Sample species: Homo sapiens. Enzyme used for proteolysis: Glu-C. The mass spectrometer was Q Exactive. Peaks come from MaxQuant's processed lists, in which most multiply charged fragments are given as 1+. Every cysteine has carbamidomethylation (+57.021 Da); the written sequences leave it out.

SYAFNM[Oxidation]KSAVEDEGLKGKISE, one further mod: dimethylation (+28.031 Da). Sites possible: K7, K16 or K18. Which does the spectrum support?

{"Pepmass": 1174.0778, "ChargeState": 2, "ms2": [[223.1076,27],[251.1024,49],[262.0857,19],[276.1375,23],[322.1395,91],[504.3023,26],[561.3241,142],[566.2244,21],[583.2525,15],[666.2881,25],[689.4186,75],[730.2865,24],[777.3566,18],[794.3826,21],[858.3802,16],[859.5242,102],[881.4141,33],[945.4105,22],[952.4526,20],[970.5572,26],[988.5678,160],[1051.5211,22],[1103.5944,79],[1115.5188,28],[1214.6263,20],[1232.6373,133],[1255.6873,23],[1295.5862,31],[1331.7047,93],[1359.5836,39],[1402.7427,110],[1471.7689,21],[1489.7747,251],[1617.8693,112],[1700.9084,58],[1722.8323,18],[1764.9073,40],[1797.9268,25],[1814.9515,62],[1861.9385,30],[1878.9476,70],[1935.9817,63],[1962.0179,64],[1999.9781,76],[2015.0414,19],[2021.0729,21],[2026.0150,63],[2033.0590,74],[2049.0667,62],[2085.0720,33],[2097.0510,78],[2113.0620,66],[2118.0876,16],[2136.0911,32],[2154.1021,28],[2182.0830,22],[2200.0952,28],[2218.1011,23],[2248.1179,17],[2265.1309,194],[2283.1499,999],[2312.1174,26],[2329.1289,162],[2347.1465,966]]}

K18, not K16, is consistent with y4 at 504.3023 and y5 at 561.3241. y5 at 561.3241, y9 at 988.5678 and y14 at 1489.7747 can be matched with the modification on K18, but not with it on K7. The modification lies on K18, hence SYAFNM[Oxidation]KSAVEDEGLKGK[Dimethyl]ISE.

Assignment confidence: high
Fragment matches:
a2	223.11
b2	251.10
internal NM[Oxidation]	262.09
internal M[Oxidation]K	276.14
b3	322.14
y4	504.30
y5	561.32
b5-NH3	566.22
b5	583.25
b6-CH4SO	666.29
y6	689.42
b6	730.29
b7-CH4SO	794.38
b7	858.38
y8	859.52
b8-CH4SO	881.41
b8	945.41
b9-CH4SO	952.45
y9-H2O	970.56
y9	988.57
b10-CH4SO	1051.52
y10	1103.59
b10	1115.52
y11-H2O	1214.63
y11	1232.64
b12-CH4SO	1295.59
y12	1331.70
b12	1359.58
y13	1402.74
y14-H2O	1471.77
y14	1489.77
y15	1617.87
y16-CH4SO	1700.91
b16-CH4SO	1722.83
y16	1764.91
y17-CH4SO	1814.95
y17	1878.95
b18-CH4SO	1935.98
y18-CH4SO	1962.02
b18	1999.98
y18	2026.02
y19-CH4SO	2033.06
b19-CH4SO	2049.07
a19	2085.07
y19	2097.05
b19	2113.06
b20-CH4SO	2136.09
b20-H2O	2182.08
b20	2200.10
precursor	2347.15